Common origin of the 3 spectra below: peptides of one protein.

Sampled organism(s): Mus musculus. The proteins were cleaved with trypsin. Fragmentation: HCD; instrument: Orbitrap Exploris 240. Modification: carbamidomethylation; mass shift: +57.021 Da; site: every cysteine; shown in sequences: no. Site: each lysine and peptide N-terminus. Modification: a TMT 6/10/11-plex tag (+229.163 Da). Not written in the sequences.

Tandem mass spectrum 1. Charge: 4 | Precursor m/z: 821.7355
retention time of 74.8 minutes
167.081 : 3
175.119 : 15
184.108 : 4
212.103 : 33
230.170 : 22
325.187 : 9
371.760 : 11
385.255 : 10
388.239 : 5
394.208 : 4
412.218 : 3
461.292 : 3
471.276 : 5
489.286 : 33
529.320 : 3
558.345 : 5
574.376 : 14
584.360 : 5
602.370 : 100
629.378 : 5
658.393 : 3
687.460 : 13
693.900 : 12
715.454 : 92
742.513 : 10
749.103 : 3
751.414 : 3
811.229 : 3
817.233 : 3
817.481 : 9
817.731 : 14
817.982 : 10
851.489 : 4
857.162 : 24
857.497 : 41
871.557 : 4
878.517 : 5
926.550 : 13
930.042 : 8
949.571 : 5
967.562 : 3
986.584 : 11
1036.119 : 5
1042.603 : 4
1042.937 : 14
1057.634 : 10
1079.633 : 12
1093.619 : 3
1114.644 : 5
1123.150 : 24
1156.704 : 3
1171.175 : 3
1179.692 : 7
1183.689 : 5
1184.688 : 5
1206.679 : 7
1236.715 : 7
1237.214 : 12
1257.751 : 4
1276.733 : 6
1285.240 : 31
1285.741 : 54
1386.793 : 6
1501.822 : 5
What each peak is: {"y1": 175.119, "PN-CO internal": 184.108, "PN internal": 212.103, "intact tag": 230.170, "IPN internal": 325.187, "y4++": 371.760, "y3": 385.255, "b2": 388.239, "PNLS internal": 412.218, "a3": 461.292, "b3-H2O": 471.276, "b3": 489.286, "y6++": 529.320, "a4": 574.376, "b4-H2O": 584.360, "b4": 602.370, "y8++": 629.378, "a5": 687.460, "y9++": 693.900, "b5": 715.454, "y4": 742.513, "y15+++": 749.103, "y10++": 751.414, "precursor-H2O++++": 817.233, "precursor-NH3++++": 817.481, "precursor-NH3++++ 13C": 817.731, "precursor-NH3++++ 13C2": 817.982, "y18+++": 857.162, "y18+++ 13C": 857.497, "y5": 871.557, "b7": 926.550, "y11++": 930.042, "b14++": 949.571, "y12++": 986.584, "y13++": 1036.119, "y6": 1057.634, "y14++": 1079.633, "y15-NH3++": 1114.644, "y15++": 1123.150, "y7": 1156.704, "y16-NH3++": 1171.175, "y16++": 1179.692, "y17++": 1236.715, "y17++ 13C": 1237.214, "y8": 1257.751, "y18-NH3++": 1276.733, "y18++": 1285.240, "y18++ 13C": 1285.741, "y9": 1386.793, "y10": 1501.822}
Sequences that fit:
#1 GTTLIPNLSSVLKDETVWEKPLR | 0.99

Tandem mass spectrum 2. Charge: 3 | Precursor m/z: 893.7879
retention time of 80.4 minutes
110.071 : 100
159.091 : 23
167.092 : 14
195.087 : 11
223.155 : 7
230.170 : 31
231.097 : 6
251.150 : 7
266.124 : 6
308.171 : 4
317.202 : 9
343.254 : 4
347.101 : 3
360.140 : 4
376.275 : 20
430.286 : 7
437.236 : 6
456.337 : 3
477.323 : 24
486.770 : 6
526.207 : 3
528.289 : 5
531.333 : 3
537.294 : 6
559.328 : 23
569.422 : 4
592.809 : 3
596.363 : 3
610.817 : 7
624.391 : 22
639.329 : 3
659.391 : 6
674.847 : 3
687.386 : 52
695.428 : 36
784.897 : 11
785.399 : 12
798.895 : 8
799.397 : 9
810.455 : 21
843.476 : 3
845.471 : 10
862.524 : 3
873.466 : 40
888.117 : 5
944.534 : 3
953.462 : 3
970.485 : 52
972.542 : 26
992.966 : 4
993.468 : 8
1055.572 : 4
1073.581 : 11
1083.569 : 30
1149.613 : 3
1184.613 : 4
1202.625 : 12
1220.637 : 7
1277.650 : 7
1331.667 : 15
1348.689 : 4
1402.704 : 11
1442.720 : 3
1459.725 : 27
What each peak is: {"H immonium": 110.071, "W immonium": 159.091, "GH-CO internal": 167.092, "GH internal": 195.087, "HL-CO internal": 223.155, "intact tag": 230.170, "TE internal": 231.097, "HL internal": 251.150, "AGH internal": 266.124, "GHL internal": 308.171, "b1": 317.202, "CDA internal": 347.101, "TEE internal": 360.140, "y1": 376.275, "b2": 430.286, "y2": 477.323, "HLCD internal": 526.207, "a3": 531.333, "b3": 559.328, "y8++": 610.817, "y3": 624.391, "y9++": 639.329, "a4": 659.391, "y10++": 674.847, "b4": 687.386, "y4": 695.428, "b12++": 798.895, "b12++ 13C": 799.397, "y5": 810.455, "a5": 845.471, "b5": 873.466, "precursor-NH3+++": 888.117, "a6": 944.534, "y6-NH3": 953.462, "y6": 970.485, "b6": 972.542, "b15++": 992.966, "b15++ 13C": 993.468, "b7-H2O": 1055.572, "b7": 1073.581, "y7": 1083.569, "b8-H2O": 1184.613, "b8": 1202.625, "y8": 1220.637, "y9": 1277.650, "b9": 1331.667, "y10": 1348.689, "b10": 1402.704, "b11": 1459.725}
Sequences that fit:
#1 SLEQWVTEEAGHLCDAFTK | 0.99

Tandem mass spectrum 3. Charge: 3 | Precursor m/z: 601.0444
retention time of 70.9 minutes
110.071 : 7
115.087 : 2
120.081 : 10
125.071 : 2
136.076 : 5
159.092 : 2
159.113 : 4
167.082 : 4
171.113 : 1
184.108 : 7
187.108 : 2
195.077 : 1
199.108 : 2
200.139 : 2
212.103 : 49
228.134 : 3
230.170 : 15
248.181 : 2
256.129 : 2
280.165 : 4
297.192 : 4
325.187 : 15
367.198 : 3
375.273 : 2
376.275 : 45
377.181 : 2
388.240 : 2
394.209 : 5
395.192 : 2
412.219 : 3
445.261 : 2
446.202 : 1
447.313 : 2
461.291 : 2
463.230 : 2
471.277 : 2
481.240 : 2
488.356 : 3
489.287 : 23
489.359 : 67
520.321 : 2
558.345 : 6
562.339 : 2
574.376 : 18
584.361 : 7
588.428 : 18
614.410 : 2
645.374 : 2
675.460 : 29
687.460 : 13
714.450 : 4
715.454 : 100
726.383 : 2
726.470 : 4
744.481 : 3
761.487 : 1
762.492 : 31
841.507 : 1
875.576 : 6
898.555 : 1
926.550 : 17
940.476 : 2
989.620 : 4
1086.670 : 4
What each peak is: {"SV-CO internal": 159.113, "PN-CO internal": 184.108, "SV internal": 187.108, "NL-CO internal": 200.139, "PN internal": 212.103, "NL internal": 228.134, "intact tag": 230.170, "IPN internal": 325.187, "y1": 376.275, "b2": 388.240, "PNLS internal": 412.219, "a3": 461.291, "b3-H2O": 471.277, "b3": 489.287, "y2": 489.359, "b4-H2O": 584.361, "y3": 588.428, "y4": 675.460, "a5": 687.460, "b5": 715.454, "y5-H2O": 744.481, "y5": 762.492, "y6": 875.576, "a7": 898.555, "b7": 926.550, "y7": 989.620, "y8": 1086.670}
Sequences that fit:
#1 GTTLIPNLSSVLK | 0.99

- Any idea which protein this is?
  Cytochrome P450 2D26 (Cyp2d26, Q8CIM7).

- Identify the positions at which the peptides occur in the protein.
  SLEQWVTEEAGHLCDAFTK (151-169), GTTLIPNLSSVLK (395-407), GTTLIPNLSSVLKDETVWEKPLR (395-417).

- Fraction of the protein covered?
  42 out of 500 residues (8%).